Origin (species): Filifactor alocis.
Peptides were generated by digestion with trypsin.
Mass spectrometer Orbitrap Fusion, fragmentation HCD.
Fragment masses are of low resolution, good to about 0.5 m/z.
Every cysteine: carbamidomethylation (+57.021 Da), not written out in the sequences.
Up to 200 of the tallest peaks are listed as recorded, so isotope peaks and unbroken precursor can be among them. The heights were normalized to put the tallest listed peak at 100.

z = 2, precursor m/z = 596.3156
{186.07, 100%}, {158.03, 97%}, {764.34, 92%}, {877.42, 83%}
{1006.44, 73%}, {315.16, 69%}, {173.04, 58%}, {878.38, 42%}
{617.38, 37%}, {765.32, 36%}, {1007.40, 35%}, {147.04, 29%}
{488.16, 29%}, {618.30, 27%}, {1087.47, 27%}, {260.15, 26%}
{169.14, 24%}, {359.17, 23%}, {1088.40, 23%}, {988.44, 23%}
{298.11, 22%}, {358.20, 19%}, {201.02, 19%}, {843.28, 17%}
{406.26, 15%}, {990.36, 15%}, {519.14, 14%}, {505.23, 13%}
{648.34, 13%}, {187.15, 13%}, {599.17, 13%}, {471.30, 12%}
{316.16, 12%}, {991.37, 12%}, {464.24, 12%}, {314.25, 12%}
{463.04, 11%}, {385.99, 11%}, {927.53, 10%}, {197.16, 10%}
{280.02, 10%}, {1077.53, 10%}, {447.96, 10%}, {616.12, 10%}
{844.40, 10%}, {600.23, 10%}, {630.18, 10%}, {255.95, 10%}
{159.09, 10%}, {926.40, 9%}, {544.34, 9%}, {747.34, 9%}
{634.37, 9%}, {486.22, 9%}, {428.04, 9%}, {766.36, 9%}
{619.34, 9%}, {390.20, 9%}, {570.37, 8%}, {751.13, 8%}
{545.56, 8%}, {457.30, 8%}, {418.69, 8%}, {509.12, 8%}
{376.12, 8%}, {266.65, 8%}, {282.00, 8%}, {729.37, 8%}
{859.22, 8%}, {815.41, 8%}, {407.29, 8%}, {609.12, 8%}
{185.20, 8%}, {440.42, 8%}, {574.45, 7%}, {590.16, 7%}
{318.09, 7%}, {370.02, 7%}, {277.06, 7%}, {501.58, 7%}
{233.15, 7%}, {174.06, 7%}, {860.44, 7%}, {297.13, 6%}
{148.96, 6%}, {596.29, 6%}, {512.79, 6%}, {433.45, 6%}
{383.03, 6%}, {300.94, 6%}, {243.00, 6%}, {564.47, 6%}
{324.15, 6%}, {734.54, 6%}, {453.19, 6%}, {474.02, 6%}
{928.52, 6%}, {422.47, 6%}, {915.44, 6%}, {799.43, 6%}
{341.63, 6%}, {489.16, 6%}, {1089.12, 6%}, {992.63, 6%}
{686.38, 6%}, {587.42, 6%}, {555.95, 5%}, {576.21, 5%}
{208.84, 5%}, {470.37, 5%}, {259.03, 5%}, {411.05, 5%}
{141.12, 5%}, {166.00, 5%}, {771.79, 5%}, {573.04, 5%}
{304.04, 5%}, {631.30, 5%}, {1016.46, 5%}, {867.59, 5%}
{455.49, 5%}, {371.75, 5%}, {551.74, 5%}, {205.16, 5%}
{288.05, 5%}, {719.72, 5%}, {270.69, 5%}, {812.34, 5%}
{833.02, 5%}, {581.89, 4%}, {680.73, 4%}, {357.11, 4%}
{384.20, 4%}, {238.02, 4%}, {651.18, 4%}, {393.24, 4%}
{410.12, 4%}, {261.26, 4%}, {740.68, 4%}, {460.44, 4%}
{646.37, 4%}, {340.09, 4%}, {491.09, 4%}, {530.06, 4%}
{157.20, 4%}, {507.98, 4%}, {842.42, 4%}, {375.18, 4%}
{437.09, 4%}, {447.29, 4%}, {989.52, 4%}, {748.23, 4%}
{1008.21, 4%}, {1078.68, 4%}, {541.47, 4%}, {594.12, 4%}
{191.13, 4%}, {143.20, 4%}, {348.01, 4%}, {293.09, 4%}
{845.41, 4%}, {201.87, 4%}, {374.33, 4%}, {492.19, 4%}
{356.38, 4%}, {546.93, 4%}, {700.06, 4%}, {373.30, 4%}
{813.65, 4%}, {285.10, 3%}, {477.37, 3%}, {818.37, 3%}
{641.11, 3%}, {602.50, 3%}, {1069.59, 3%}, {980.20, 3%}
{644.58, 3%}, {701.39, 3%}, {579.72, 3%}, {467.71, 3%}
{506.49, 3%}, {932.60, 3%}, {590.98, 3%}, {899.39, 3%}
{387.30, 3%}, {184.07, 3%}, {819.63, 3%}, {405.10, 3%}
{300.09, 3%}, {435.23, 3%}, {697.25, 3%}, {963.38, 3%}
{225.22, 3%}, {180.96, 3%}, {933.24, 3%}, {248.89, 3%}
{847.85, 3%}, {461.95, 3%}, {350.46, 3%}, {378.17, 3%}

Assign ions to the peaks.
y1 +K at 147.04; y2 +I at 260.15; y3 +V at 359.17; y4 +E at 488.16; y5 +E at 617.38; y6 +F at 764.34; y7 +L at 877.42; y8 +E at 1006.44; y9 +A at 1077.53; b2 +NA at 186.07; b3 +E at 315.16; b4 +L at 428.04; y6-NH3 at 747.34; y8-H2O at 988.44; b3-NH3 at 298.11; b4-H2O at 410.12; a2 at 158.03; y4 iso1 at 489.16; y6-NH3 iso1 at 748.23; y6 iso1 at 765.32; y7 iso1 at 878.38; y8 iso1 at 1007.40; y9 iso1 at 1078.68

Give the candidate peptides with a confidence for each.
* NAELFEEVIK | 0.99